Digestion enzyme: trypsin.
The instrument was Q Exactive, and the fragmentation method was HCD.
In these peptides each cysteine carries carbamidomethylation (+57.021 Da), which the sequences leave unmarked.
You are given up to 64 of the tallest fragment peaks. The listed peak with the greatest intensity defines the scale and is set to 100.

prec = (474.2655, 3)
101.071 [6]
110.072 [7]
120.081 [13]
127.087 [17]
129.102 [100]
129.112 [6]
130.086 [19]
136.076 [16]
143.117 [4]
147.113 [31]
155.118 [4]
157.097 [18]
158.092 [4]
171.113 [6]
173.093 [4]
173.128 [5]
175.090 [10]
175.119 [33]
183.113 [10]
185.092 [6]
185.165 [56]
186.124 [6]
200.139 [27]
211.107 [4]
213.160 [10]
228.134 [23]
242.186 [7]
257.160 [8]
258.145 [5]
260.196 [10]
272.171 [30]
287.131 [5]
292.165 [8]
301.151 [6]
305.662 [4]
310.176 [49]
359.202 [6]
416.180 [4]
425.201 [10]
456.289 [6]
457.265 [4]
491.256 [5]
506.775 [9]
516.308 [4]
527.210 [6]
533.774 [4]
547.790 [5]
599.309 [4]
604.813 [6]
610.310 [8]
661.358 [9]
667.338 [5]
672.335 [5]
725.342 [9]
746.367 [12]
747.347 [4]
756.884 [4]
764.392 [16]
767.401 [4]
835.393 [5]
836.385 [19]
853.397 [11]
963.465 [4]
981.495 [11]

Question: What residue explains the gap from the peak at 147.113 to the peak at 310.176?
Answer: Spacing 163.063 -> tyrosine (Y), residue mass 163.063.

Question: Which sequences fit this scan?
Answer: {"VLNLKQDGKDYK": 0.99}

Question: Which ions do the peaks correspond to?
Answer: y1 at 147.113, y2 at 310.176, y3 at 425.201, y5 at 610.310, y5 2+ at 305.662, y6 at 725.342, y7 at 853.397, y8 at 981.495, y8 2+ at 491.256, y9 2+ at 547.790, y10 2+ at 604.813, y11 2+ at 661.358, b2 at 213.160, y1-H2O at 129.102, y1-NH3 at 130.086, y2-H2O at 292.165, y7-H2O at 835.393, y7-NH3 at 836.385, a2 at 185.165, internal-DGK at 301.151, Q immonium at 101.071, Y immonium at 136.076

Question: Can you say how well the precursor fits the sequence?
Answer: Using the theoretical m/z of 474.2647, one obtains an error of +1.8 ppm.

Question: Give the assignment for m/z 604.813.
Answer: m/z 604.813: y10 2+, the last 10 residues (NLKQDGKDYK), charge 2+.